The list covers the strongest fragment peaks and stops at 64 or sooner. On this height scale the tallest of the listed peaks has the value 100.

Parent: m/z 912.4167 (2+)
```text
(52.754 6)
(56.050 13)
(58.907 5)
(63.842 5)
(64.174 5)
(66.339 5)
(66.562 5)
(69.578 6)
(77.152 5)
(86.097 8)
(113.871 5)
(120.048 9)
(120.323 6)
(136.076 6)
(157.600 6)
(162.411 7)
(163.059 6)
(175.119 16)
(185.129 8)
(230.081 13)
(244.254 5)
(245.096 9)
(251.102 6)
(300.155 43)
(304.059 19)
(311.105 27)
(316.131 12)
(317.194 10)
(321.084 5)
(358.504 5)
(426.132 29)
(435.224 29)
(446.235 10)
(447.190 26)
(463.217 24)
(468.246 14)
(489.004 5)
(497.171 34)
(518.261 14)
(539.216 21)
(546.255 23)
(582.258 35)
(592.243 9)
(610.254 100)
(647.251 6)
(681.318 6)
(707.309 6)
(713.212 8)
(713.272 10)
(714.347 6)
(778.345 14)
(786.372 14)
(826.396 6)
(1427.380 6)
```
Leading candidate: LADYM[Oxidation]PAPYPNEEAAR
Confidence: 99%
Modifications: oxidation on M5; Formula: C80H118N20O27S; Theoretical neutral mass: 1822.8196 Da; Intensity explained: 59%; Protein match: quinol--cytochrome-c reductase (CNAG_05909, J9VUE0); Residues: 158-173; Order not fixed by the main ion series: L1-A2, P8-Y9, P10-E12
Ion assignments:
* 86.097 = L/I immonium
* 136.076 = Y immonium
* 175.119 = y_1
* 185.129 = b_2
* 300.155 = b_3
* 316.131 = internal M[Oxidation]PA
* 317.194 = y_3
* 426.132 = internal DYM[Oxidation]
* 435.224 = a_4
* 446.235 = y_4
* 463.217 = b_4
* 497.171 = internal ADYM[Oxidation]
* 546.255 = b_5-CH4SO
* 582.258 = a_5
* 592.243 = b_5-H2O
* 610.254 = b_5
* 681.318 = y_12++
* 707.309 = b_6
* 714.347 = b_7-CH4SO
* 778.345 = b_7
* 786.372 = y_7

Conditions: In terms of species, the sample is from Cryptococcus neoformans VNI. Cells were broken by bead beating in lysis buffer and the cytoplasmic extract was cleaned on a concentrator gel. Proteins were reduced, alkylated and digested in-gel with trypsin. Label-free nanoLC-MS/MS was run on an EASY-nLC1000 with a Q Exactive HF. Sample details: strain: clinical isolate 2807 (VNI); material: cytoplasmic protein extract of yeast cells; medium: minimal medium. The peptides result from digestion with trypsin. Measurements were performed with Q Exactive HF as the instrument.